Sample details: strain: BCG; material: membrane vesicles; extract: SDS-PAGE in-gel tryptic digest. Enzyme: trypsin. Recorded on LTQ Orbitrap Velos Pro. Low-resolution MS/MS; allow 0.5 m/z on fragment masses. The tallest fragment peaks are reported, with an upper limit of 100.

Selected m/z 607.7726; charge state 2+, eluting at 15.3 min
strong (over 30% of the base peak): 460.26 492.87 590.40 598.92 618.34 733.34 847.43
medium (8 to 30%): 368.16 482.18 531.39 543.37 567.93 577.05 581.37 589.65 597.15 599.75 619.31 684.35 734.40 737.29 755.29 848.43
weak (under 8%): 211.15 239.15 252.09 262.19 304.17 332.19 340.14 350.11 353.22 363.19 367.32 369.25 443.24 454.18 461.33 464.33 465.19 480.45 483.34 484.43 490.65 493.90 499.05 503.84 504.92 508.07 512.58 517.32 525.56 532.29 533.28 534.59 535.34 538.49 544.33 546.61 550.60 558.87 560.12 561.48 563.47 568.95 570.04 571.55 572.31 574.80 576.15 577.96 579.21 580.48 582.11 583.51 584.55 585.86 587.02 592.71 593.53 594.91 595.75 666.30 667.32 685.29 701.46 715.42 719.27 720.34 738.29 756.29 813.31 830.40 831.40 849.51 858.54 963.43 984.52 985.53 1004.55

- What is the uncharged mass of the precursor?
  (m/z − 1.00728) × 2 = 1213.531 Da.

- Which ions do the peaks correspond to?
  460.26 -> y4, 531.39 -> y5 +A, 618.34 -> y6 +S, 733.34 -> y7 +D, 847.43 -> y8 +N, 984.52 -> y9 +H, 492.87 -> y9(2+), 543.37 -> y10(2+) +T, 368.16 -> b3 +[Acetyl]-STH, 482.18 -> b4 +N, 597.15 -> b5 +D, 684.35 -> b6 +S, 755.29 -> b7 +A, 443.24 -> y4-NH3, 830.40 -> y8-NH3, 350.11 -> b3-H2O, 579.21 -> b5-H2O, 666.30 -> b6-H2O, 737.29 -> b7-H2O, 340.14 -> a3, 454.18 -> a4, 598.92 -> precursor-H2O(2+), 369.25 -> b3 iso1, 461.33 -> y4 iso1, 532.29 -> y5 iso1, 619.31 -> y6 iso1, 685.29 -> b6 iso1, 734.40 -> y7 iso1, 756.29 -> b7 iso1, 831.40 -> y8-NH3 iso1, 848.43 -> y8 iso1, 985.53 -> y9 iso1

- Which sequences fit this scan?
  * [Acetyl]-STHNDSAPTSR - 99%

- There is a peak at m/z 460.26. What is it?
  m/z 460.26 is due to y4, that is, the last 4 residues (PTSR), charge 1+.